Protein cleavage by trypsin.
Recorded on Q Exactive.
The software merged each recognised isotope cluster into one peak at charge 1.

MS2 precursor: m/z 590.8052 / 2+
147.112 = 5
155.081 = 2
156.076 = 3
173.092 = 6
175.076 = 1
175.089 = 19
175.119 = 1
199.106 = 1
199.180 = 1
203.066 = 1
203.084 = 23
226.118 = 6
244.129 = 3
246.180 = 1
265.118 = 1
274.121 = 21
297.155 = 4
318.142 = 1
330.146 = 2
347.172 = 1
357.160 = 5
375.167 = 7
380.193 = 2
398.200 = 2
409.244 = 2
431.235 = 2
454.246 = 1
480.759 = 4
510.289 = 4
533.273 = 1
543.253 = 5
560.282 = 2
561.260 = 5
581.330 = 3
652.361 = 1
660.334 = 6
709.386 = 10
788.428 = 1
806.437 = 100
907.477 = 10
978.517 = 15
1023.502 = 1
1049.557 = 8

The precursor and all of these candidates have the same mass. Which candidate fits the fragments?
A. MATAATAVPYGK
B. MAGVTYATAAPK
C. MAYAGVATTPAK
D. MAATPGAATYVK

Answer: D
b and y ions matched in the spectrum: 6 for A, 4 for B, 4 for C and 15 for D.

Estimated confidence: secure, 99%
Peak labels: y8 (806.437), b2 (203.084), b3 (274.121), a2 (175.089), y10 (978.517), y7 (709.386), y9 (907.477), y11 (1049.557), b4 (375.167), int PGA (226.118), int AT (173.092), int PGAATY (561.260), y1 (147.112), b4-H2O (357.160), int PGAA (297.155), y4 (510.289), y10-H2O 2+ (480.759), int AAT (244.129), y5 (581.330), int PG (155.081), y3 (409.244), int PGAAT (398.200), a4 (347.172), y8-H2O (788.428), y9 2+ (454.246), y6 (652.361), y2 (246.180), int TP (199.106), int TY (265.118)